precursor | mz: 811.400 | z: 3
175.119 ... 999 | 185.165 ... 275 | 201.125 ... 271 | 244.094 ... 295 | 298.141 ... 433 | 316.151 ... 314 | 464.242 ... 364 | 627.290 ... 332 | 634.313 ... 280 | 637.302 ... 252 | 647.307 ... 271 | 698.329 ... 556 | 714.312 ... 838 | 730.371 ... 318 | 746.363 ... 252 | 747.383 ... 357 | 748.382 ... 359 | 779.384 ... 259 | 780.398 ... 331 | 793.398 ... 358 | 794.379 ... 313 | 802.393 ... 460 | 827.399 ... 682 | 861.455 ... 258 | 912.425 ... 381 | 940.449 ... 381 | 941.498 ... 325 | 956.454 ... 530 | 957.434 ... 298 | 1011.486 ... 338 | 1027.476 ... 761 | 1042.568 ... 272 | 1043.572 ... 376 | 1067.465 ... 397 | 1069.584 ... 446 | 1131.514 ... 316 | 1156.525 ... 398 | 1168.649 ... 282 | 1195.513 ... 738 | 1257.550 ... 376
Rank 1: M(+15.99)TVSTLVLGEGATEAEISM(+31.99)TSTR [40%]; alternatively anything else [60%]
Measured neutral mass: 2431.178 Da
Fragment ions: 175.119 -> y1, 714.312 -> y6, 1027.476 -> y9, 827.399 -> y7, 956.454 -> y8, 1156.525 -> y10, 940.449 -> y18-NH3++, 1257.550 -> y11, 464.242 -> y4, 748.382 -> b7, 730.371 -> b7-H2O, 244.094 -> internal-GEG

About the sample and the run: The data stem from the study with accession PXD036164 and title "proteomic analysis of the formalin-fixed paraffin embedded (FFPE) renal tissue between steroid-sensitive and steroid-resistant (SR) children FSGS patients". Organism of origin: Homo sapiens. Experimental condition: material: kidney biopsy, formalin-fixed paraffin-embedded; clinical group: focal segmental glomerulosclerosis (children). The proteins had been digested by trypsin. Setup: Q Exactive HF, HCD.